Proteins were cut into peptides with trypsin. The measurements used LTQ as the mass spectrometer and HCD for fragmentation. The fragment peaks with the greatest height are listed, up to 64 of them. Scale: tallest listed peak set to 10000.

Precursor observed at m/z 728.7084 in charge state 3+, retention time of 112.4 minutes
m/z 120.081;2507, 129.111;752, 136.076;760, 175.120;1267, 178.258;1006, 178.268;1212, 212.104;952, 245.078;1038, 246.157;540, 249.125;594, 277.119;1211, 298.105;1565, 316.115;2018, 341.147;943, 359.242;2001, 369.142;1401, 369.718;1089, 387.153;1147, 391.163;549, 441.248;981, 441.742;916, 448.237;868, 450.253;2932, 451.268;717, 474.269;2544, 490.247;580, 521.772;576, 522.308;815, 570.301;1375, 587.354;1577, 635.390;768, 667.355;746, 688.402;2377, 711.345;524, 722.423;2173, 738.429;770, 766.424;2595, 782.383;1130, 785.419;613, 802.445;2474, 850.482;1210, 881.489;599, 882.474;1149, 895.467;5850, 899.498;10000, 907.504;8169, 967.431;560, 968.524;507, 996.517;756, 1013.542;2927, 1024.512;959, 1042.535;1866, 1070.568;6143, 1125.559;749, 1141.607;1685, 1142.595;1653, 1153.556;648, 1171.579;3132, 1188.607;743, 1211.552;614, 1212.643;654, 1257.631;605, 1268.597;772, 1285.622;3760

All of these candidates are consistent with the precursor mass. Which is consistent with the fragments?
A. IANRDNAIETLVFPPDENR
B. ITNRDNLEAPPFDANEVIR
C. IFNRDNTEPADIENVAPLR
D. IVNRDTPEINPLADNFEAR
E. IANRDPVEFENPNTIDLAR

IANRDPVEFENPNTIDLAR, option E. b and y ions matched in the spectrum: 2 for A, 1 for B, 1 for C, 2 for D and 20 for E.

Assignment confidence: 0.99
Peaks accounted for:
imm. F: 120.081
y1: 175.120
NP internal: 212.104
y2: 246.157
EF-CO internal: 249.125
EF internal: 277.119
ENP internal: 341.147
y3: 359.242
FEN internal: 391.163
y8-H2O 2+: 441.248
y8-NH3 2+: 441.742
b8 2+: 448.237
y8 2+: 450.253
y4: 474.269
b9 2+: 521.772
b5: 570.301
y5: 587.354
b6: 667.355
y6: 688.402
a7: 738.429
b7: 766.424
y7-NH3: 785.419
y7: 802.445
y8-H2O: 881.489
y8-NH3: 882.474
b8: 895.467
y8: 899.498
y9-NH3: 996.517
y9: 1013.542
b9: 1042.535
y10-NH3: 1125.559
y10: 1142.595
b10: 1171.579
a11: 1257.631
b11-NH3: 1268.597
b11: 1285.622